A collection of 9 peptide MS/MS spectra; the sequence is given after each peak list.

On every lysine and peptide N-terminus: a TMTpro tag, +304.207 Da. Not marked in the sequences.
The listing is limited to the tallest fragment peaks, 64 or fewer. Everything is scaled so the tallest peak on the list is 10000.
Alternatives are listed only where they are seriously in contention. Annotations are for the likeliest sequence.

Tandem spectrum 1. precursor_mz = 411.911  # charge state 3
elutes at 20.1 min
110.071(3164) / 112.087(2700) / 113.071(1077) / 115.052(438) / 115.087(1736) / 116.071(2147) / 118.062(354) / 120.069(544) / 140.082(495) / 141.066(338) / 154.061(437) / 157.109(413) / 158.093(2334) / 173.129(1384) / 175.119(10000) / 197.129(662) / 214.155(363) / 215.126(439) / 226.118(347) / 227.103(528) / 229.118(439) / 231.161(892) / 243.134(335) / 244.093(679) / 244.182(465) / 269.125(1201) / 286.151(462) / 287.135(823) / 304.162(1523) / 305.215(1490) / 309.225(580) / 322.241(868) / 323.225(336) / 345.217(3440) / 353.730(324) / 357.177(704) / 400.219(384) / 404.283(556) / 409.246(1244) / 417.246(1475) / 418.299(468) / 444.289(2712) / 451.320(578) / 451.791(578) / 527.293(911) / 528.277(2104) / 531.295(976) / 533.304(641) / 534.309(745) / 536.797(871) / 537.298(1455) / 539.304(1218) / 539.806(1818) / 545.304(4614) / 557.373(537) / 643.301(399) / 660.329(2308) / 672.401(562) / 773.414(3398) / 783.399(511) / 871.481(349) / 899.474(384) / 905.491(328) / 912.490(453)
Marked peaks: 175.119 -> y1 +R | 304.162 -> y2 +E | 417.246 -> y3 +L | 545.304 -> y4 +Q | 660.329 -> y5 +D | 773.414 -> y6 +L | 231.161 -> b1++ +R | 345.217 -> b3++ +LD | 409.246 -> b4++ +Q | 157.109 -> y1-H2O | 158.093 -> y1-NH3 | 286.151 -> y2-H2O | 287.135 -> y2-NH3 | 400.219 -> y3-NH3 | 527.293 -> y4-H2O | 528.277 -> y4-NH3 | 643.301 -> y5-NH3 | 557.373 -> b2-NH3 | 672.401 -> b3-NH3 | 229.118 -> LD internal | 243.134 -> LE internal | 244.093 -> DQ internal | 357.177 -> LDQ internal | 112.087 -> imm R-NH3 | 305.215 -> tag ion
Best candidate: RLDQLER
How sure: very high, 99%
Other possibilities: none found

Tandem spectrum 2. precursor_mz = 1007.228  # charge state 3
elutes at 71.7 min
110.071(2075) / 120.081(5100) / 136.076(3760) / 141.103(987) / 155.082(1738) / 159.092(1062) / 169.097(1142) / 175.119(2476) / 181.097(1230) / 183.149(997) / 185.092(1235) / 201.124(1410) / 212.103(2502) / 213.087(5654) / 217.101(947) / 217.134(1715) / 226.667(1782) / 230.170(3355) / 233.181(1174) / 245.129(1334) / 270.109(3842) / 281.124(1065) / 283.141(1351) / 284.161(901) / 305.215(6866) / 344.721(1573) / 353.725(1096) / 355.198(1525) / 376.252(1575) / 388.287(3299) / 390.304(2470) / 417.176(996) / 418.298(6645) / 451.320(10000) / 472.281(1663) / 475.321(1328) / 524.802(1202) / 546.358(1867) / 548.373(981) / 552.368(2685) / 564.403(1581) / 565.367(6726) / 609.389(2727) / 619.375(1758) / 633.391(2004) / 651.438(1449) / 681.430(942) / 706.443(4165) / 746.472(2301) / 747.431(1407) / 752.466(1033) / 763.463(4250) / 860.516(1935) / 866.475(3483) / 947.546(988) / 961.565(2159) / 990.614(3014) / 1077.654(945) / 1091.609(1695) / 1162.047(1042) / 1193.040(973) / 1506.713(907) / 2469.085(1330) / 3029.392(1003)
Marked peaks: 451.320 -> y1 +K | 564.403 -> y2 +I | 651.438 -> y3 +S | 990.614 -> y6 +PLE | 1077.654 -> y7 +S | 376.252 -> b1 +A | 475.321 -> b2 +V | 546.358 -> b3 +A | 633.391 -> b4 +S | 746.472 -> b5 +L | 860.516 -> b6 +N | 961.565 -> b7 +T | 283.141 -> PAN internal | 120.081 -> imm F | 305.215 -> tag ion
Best candidate: AVASLNTPFIPANPNMSPLESIK
How sure: very high, 99%
Other possibilities: none found

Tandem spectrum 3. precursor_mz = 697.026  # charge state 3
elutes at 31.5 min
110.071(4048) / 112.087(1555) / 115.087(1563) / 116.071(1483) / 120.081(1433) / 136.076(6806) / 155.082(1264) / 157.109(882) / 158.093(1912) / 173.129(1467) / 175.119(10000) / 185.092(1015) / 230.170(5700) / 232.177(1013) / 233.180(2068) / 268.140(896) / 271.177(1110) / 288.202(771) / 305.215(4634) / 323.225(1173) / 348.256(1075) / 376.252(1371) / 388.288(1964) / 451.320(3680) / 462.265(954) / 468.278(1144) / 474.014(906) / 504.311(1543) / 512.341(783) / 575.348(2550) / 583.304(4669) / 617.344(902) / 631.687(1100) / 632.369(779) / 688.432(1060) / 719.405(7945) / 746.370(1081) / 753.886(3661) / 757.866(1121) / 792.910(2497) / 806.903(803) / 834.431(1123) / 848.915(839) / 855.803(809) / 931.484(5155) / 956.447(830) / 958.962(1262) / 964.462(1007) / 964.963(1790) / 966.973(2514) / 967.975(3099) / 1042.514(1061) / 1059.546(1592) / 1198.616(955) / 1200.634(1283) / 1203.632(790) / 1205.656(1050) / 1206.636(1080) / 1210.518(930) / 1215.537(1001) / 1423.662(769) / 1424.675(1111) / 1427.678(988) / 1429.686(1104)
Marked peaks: 175.119 -> y1 +R | 288.202 -> y2 +I | 462.265 -> y4 +SS | 575.348 -> y5 +I | 632.369 -> y6 +G | 719.405 -> y7 +S | 834.431 -> y8 +D | 931.484 -> y9 +P | 1059.546 -> y10 +Q | 753.886 -> y13++ +YQR | 468.278 -> b1 +Y | 583.304 -> b2 +D | 746.370 -> b3 +Y | 757.866 -> b10++ | 157.109 -> y1-H2O | 158.093 -> y1-NH3 | 271.177 -> y2-NH3 | 1042.514 -> y10-NH3 | 1198.616 -> y11-NH3 | 848.915 -> b12-H2O++ | 112.087 -> imm R-NH3 | 136.076 -> imm Y | 305.215 -> tag ion
Best candidate: YDYQRQPDSGISSIR
How sure: very high, 99%
Other possibilities: none found

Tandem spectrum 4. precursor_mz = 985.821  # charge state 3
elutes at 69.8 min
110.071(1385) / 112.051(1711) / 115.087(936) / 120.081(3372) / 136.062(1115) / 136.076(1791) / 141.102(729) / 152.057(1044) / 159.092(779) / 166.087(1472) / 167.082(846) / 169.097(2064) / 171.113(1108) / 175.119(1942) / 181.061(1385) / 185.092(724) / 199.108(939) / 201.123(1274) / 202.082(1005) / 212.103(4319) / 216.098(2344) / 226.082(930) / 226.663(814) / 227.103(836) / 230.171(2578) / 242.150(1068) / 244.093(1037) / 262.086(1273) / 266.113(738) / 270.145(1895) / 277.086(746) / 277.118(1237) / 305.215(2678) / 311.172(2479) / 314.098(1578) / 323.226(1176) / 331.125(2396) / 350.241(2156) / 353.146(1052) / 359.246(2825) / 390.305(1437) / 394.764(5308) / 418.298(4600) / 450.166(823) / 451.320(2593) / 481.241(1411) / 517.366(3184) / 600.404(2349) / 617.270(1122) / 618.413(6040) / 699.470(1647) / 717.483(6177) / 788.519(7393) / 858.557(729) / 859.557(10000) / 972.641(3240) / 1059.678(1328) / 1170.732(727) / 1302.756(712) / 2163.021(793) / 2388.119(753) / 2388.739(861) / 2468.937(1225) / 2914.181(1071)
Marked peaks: 166.087 -> y1 +F | 418.298 -> b1 +I | 517.366 -> b2 +V | 618.413 -> b3 +T | 717.483 -> b4 +V | 788.519 -> b5 +A | 859.557 -> b6 +A | 972.641 -> b7 +I | 1059.678 -> b8 +S | 1302.756 -> b10 +QD | 277.118 -> y2-H2O | 600.404 -> b3-H2O | 699.470 -> b4-H2O | 390.305 -> a1 | 141.102 -> PA-CO internal | 169.097 -> PA internal | 171.113 -> VA internal | 199.108 -> TP internal | 201.123 -> VT internal | 202.082 -> SN internal | 212.103 -> NP internal | 216.098 -> SQ internal | 242.150 -> VAA internal | 244.093 -> QD internal | 262.086 -> NM[+15.9949] internal | 270.145 -> PAT internal | 277.086 -> M[+15.9949]E internal | 311.172 -> PNV internal | 331.125 -> SQD internal | 450.166 -> STNM[+15.9949] internal | 481.241 -> PATPN internal | 120.081 -> imm F | 305.215 -> tag ion
Best candidate: IVTVAAISQDSNPATPNVSTNM[+15.9949]EEF
How sure: high, 90%
Other possibilities: none found

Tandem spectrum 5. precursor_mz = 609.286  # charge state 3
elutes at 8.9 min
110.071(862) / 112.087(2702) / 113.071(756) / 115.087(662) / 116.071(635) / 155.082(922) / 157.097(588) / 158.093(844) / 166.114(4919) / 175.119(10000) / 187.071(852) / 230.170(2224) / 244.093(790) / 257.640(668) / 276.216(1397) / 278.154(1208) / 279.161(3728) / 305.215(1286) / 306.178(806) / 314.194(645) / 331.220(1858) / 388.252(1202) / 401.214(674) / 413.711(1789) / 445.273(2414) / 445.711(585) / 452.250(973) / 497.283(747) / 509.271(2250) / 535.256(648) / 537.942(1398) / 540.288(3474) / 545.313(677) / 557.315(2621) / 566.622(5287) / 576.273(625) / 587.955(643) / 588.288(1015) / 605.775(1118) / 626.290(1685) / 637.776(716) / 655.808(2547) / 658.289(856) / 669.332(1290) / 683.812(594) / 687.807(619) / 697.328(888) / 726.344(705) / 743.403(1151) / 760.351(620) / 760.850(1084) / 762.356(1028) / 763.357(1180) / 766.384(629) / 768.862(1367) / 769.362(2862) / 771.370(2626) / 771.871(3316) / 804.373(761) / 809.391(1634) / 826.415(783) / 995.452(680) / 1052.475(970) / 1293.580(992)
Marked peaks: 175.119 -> y1 +R | 331.220 -> y2 +R | 166.114 -> y2++ | 557.315 -> y4 +PE | 279.161 -> y4++ | 445.711 -> y7++ +GM[+15.9949]E | 687.807 -> y13++ | 452.250 -> b1 +M[+15.9949] | 509.271 -> b2 +G | 158.093 -> y1-NH3 | 314.194 -> y2-NH3 | 540.288 -> y4-NH3 | 669.332 -> y5-NH3 | 826.415 -> y7-CH4SO | 413.711 -> y7-CH4SO++ | 655.808 -> y13-CH4SO++ | 445.273 -> b2-CH4SO | 743.403 -> b6-CH4SO | 587.955 -> prec-CH4SO+++ | 244.093 -> GGE internal | 112.087 -> imm R-NH3 | 305.215 -> tag ion | 588.288 -> prec-CH4SO+++ isotope
Best candidate: M[+15.9949]GPSGGEGM[+15.9949]EPERR
How sure: high, 90%
Other possibilities: none found

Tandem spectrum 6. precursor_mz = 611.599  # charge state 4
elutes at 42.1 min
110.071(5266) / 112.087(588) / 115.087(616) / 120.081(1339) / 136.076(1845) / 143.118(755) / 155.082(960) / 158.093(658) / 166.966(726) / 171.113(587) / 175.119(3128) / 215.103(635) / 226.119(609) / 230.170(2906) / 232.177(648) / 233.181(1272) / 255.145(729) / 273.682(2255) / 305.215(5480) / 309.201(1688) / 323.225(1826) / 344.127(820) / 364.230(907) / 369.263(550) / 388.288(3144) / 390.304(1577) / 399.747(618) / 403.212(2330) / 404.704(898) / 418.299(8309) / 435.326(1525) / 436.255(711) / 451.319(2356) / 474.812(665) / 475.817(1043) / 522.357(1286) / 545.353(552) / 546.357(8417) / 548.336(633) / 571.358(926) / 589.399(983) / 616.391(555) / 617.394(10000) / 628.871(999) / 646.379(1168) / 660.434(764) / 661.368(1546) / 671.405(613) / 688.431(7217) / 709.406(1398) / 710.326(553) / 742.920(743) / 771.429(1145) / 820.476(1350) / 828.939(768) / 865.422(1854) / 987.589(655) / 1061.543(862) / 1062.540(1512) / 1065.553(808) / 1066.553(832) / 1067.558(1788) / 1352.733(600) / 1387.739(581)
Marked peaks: 709.406 -> y3 +KEE | 571.358 -> y4++ +K | 628.871 -> y5++ +D | 742.920 -> y7++ +PM | 771.429 -> y8++ +G | 828.939 -> y9++ +D | 418.299 -> b1 +L | 546.357 -> b2 +Q | 617.394 -> b3 +A | 688.431 -> b4 +A | 671.405 -> b4-NH3 | 390.304 -> a1 | 589.399 -> a3 | 660.434 -> a4 | 344.127 -> PMD internal | 305.215 -> tag ion
Best candidate: LQAAVDGPMDKKEE
How sure: very high, 99%
Other possibilities: none found

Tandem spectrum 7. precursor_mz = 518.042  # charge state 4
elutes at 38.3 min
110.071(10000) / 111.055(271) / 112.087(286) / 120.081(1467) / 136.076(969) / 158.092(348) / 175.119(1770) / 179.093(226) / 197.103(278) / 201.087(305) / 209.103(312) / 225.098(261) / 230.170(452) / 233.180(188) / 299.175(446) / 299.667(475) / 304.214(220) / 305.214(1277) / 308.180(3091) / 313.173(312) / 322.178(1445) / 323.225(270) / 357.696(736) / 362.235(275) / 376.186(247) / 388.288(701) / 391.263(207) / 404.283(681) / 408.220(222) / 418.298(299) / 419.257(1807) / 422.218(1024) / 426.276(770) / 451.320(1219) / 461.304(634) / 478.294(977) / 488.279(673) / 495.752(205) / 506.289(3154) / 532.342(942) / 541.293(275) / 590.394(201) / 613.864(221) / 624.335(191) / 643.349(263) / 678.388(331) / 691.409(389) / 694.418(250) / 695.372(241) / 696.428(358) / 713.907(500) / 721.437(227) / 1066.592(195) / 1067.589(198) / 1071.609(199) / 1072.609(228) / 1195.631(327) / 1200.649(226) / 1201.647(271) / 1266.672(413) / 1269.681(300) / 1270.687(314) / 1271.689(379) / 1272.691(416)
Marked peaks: 175.119 -> y1 +R | 304.214 -> y2++ +K | 426.276 -> y4++ +IM | 613.864 -> y7++ +FLD | 678.388 -> y8++ +E | 713.907 -> y9++ +A | 419.257 -> b1 +N | 506.289 -> b2 +S | 643.349 -> b3 +H | 322.178 -> b3++ | 357.696 -> b4++ +A | 422.218 -> b5++ +E | 495.752 -> b6++ +F | 158.092 -> y1-NH3 | 590.394 -> y2-NH3 | 721.437 -> y3-NH3 | 488.279 -> b2-H2O | 313.173 -> b3-H2O++ | 391.263 -> a1 | 478.294 -> a2 | 197.103 -> SH-CO internal | 201.087 -> AE internal | 209.103 -> HA internal | 225.098 -> SH internal | 376.186 -> FLD internal | 110.071 -> imm H | 112.087 -> imm R-NH3 | 120.081 -> imm F | 305.214 -> tag ion
Best candidate: NSHAEFLDIMKR
How sure: very high, 99%
Other possibilities: none found

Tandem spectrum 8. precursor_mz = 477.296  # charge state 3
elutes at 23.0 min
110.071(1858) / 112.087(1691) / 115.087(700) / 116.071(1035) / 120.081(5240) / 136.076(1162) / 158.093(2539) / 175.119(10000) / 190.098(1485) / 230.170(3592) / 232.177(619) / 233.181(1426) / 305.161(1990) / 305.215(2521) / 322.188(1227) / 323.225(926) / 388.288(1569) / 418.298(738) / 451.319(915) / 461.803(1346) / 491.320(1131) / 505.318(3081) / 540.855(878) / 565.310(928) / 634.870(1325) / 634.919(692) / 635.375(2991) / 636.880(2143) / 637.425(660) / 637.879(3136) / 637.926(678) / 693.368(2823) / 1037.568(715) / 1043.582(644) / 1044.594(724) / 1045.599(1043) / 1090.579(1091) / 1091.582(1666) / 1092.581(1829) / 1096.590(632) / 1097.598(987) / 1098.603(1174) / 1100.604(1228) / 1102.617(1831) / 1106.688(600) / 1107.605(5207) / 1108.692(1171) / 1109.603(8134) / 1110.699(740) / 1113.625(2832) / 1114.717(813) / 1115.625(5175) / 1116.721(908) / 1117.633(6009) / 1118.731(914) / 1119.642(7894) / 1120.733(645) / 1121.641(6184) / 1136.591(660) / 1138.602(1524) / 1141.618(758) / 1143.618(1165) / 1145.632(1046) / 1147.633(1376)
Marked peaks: 175.119 -> y1 +R | 322.188 -> y2 +F | 565.310 -> y5 +GSV | 693.368 -> y7 +GA | 461.803 -> b4++ | 505.318 -> b5++ +S | 1108.692 -> b6 +V | 158.093 -> y1-NH3 | 305.161 -> y2-NH3 | 112.087 -> imm R-NH3 | 120.081 -> imm F | 305.215 -> tag ion
Best candidate: KGAGSVFR
How sure: very high, 99%
Other possibilities: none found

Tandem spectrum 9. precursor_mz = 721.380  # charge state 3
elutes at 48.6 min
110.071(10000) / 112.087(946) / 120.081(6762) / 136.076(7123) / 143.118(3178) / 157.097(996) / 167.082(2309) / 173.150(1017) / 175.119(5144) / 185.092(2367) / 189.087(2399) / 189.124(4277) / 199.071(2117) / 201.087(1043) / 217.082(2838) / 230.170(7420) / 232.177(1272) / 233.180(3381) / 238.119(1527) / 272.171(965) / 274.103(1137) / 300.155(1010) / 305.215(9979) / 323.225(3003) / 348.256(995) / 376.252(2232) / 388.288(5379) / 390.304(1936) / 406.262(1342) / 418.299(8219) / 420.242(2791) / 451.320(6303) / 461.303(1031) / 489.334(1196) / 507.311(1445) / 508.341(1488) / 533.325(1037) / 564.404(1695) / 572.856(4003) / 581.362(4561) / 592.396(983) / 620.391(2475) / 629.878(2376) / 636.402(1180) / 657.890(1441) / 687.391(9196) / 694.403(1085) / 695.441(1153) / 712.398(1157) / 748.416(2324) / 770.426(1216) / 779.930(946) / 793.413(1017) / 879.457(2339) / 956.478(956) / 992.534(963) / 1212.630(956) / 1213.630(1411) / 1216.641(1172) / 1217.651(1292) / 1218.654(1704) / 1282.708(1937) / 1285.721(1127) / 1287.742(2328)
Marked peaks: 189.124 -> y2 +GL | 418.299 -> b1 +I | 581.362 -> b2 +Y | 712.398 -> b3 +M | 572.856 -> b4++ +K | 629.878 -> b5++ +N | 687.391 -> b6++ +D | 300.155 -> y3-H2O | 770.426 -> b8-H2O++ | 390.304 -> a1 | 274.103 -> SEG internal | 136.076 -> imm Y | 305.215 -> tag ion
Best candidate: IYMKNDPSAESEGL
How sure: very high, 99%
Other possibilities: none found

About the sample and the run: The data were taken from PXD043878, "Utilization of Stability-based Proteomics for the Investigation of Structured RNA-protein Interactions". The sample was obtained from Homo sapiens. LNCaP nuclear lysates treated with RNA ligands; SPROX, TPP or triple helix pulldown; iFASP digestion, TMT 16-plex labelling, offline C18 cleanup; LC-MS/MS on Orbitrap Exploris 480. Sample details: strain: LNCaP; material: nuclear lysate. Digestion: trypsin. The mass spectrometer used was Orbitrap Exploris 480, with HCD as the fragmentation method.